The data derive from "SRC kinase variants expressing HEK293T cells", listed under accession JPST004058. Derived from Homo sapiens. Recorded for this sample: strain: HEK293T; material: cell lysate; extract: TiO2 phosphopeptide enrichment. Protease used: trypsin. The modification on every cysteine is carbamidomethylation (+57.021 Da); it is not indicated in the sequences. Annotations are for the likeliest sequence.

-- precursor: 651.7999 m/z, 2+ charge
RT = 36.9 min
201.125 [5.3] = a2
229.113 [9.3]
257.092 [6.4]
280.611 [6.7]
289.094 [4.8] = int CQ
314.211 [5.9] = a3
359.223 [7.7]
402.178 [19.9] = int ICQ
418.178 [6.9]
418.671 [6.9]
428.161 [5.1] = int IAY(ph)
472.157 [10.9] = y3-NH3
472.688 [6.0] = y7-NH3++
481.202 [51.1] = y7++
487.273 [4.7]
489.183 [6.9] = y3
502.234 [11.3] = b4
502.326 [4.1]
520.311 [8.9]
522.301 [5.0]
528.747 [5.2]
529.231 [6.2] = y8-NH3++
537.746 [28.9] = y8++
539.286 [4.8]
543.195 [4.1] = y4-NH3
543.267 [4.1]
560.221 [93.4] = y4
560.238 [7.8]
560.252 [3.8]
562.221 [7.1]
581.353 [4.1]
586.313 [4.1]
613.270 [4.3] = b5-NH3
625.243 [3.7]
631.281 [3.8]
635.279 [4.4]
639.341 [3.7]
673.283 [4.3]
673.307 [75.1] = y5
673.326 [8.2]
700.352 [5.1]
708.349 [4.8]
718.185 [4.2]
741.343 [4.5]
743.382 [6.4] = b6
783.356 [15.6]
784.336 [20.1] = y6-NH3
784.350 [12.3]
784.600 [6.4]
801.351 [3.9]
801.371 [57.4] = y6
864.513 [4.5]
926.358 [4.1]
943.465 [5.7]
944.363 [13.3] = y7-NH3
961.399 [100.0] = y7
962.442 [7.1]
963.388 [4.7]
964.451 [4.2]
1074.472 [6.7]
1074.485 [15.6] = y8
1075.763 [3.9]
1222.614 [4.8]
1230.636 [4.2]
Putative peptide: DIICQIAY(ph)AR
Conf.: 0.99
Modified residues: phosphorylation on Y8
Elemental formula: C53H88N15O19PS
Monoisotopic mass: 1301.5839 Da
Precursor mass error: +1.0 ppm
Bond coverage: 6 of 9
Source protein: Large ribosomal subunit protein uL18 (RPL5, P46777)
Position in protein: 59-68
Protein's organism: Homo sapiens